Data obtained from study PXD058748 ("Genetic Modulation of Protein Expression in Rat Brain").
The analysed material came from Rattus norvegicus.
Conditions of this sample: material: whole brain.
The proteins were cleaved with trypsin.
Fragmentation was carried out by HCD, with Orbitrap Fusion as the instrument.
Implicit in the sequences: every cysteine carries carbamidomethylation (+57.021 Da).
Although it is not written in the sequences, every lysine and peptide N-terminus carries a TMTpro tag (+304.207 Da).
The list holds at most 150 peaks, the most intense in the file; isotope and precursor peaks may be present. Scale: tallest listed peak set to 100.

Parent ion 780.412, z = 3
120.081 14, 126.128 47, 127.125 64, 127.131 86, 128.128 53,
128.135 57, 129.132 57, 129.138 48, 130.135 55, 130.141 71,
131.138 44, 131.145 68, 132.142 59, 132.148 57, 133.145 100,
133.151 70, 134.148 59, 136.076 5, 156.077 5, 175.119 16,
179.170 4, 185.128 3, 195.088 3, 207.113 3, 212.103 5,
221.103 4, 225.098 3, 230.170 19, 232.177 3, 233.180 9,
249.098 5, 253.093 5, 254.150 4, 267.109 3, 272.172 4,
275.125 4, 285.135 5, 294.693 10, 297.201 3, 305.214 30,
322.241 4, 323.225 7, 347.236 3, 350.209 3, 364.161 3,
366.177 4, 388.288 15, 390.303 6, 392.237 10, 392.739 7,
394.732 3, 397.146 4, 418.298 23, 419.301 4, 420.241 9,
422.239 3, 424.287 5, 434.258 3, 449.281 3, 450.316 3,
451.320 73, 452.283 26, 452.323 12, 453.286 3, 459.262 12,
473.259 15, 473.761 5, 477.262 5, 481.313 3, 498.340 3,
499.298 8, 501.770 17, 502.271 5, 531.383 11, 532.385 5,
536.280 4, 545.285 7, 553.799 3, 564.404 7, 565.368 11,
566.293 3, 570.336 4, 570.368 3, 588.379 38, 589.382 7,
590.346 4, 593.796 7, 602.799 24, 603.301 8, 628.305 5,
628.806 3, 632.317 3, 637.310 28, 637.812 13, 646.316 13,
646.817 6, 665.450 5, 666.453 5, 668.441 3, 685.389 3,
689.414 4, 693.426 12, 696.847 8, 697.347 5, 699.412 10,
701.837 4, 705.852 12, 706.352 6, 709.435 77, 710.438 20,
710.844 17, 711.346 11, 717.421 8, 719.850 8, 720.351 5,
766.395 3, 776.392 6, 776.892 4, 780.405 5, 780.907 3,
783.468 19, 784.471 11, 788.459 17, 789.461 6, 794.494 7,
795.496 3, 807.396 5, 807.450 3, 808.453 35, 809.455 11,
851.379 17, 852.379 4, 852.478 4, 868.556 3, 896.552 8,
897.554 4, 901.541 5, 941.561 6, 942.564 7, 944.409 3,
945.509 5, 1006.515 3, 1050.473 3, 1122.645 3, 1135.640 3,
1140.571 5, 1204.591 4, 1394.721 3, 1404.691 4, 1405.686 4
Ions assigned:
451.320: y1
588.379: y2
294.693: y2++
717.421: y3
788.459: y4
394.732: y4++
901.541: y5
1135.640: y7
1394.721: y10
766.395: y11++
452.283: b1
565.368: b2
693.426: b3
808.453: b4
945.509: b5
473.259: b5++
501.770: b6++
545.285: b7++
1204.591: b8
602.799: b8++
646.316: b9++
719.850: b10++
776.392: b11++
570.368: y2-H2O
699.412: y3-H2O
350.209: y3-H2O++
536.280: b7-H2O++
593.796: b8-H2O++
637.310: b9-H2O++
710.844: b10-H2O++
424.287: a1
185.128: int LA
195.088: int HG
225.098: int DH-CO
249.098: int EH-H2O
253.093: int DH
267.109: int EH
397.146: int DHGS
120.081: F immonium
305.214: intact tag
126.128: tag reporter
127.125: tag reporter
127.131: tag reporter
128.128: tag reporter
128.135: tag reporter
129.132: tag reporter
129.138: tag reporter
130.135: tag reporter
130.141: tag reporter
131.138: tag reporter
131.145: tag reporter
132.142: tag reporter
132.148: tag reporter
133.145: tag reporter
133.151: tag reporter
134.148: tag reporter
452.323: y1 M+1
453.286: b1 M+1
473.761: b5++ M+1
502.271: b6++ M+1
589.382: y2 M+1
603.301: b8++ M+1
637.812: b9-H2O++ M+1
646.817: b9++ M+1
711.346: b10-H2O++ M+1
720.351: b10++ M+1
776.892: b11++ M+1
789.461: y4 M+1
809.455: b4 M+1
Interpretation: FLQDHGSDSFLAEHK (confidence 99%)
Mods: only the fixed ones; Molecular formula: C93[13C]14H161N23[15N]4O31; Theoretical neutral mass: 2338.2203 Da; Matched intensity: 74%; Backbone bonds with an ion: 14 of 14; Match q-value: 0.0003